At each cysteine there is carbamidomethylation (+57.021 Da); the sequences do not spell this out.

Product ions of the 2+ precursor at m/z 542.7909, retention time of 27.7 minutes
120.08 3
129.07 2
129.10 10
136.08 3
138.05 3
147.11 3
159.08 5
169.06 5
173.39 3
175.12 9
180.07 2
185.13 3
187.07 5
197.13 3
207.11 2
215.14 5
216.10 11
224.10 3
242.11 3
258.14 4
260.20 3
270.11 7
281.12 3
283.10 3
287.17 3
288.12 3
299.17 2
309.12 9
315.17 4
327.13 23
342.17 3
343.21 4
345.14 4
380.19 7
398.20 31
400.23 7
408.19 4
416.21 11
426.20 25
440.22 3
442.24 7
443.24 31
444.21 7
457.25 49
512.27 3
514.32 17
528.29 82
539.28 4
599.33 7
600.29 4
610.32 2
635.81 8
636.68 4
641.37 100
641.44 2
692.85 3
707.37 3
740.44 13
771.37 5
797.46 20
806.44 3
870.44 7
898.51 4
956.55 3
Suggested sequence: EGTGVIAGGPAR, very high, 99%
Chemical formula: C45H77N15O16 | Matched intensity: 66% | Cleavages seen: 9 of 11 | Measured neutral mass: 1083.567 Da
Ion assignments: 129.07 [internal-AG] | 159.08 [a2] | 169.06 [b2-H2O] | 175.12 [y1] | 185.13 [internal-IA] | 187.07 [b2] | 216.10 [internal-GTG] | 258.14 [internal-TGV] | 270.11 [b3-H2O] | 288.12 [b3] | 299.17 [internal-IAGG] | 315.17 [internal-GTGV] | 327.13 [b4-H2O] | 343.21 [y3] | 345.14 [b4] | 400.23 [y4] | 416.21 [a5] | 426.20 [b5-H2O] | 440.22 [y5-NH3] | 444.21 [b5] | 457.25 [y5] | 528.29 [y6] | 539.28 [b6-H2O] | 610.32 [b7-H2O] | 641.37 [y7] | 740.44 [y8] | 797.46 [y9] | 898.51 [y10]

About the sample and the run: Sample conditions: organism: human gut microbiota; material: fecal microbes (stool). The protease here was trypsin. Precursors were fragmented using HCD; instrument: Orbitrap Fusion.